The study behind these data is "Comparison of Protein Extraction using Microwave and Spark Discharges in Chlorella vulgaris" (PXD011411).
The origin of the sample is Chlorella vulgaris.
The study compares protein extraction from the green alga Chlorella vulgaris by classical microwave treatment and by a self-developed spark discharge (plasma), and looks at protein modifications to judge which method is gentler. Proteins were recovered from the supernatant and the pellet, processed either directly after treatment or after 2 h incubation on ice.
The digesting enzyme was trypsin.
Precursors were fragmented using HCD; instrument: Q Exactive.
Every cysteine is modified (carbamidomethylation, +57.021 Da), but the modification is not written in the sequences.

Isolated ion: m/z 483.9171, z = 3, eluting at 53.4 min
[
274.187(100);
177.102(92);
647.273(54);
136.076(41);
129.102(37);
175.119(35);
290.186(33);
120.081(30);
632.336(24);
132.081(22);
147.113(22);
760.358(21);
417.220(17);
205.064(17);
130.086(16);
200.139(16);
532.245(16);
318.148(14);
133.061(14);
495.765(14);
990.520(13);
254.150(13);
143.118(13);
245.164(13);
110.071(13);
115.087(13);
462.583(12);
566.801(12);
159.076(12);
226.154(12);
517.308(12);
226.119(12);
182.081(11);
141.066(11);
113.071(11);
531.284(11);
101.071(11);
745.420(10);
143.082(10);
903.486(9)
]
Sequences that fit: {"M(ox)GLAASGTLDKDVR": "99%"}
Elemental formula: C59H104N18O22S | Theoretical neutral mass: 1448.7293 Da | Error: +0.1 ppm | Bond coverage: 10 of 13 | Stretches of unproven order: M1-G2, G7-T8, K11-D12
Fragment annotation: 175.119: y1+, 274.187: y2+, 517.308: y4+, 632.336: y5+, 745.420: y6+, 903.486: y8+, 990.520: y9+, 495.765: y9++, 531.284: y10++, 566.801: y11++, 205.064: b2+, 318.148: b3+, 141.066: b2-CH4SO+, 254.150: b3-CH4SO+, 462.583: parent-CH4SO+++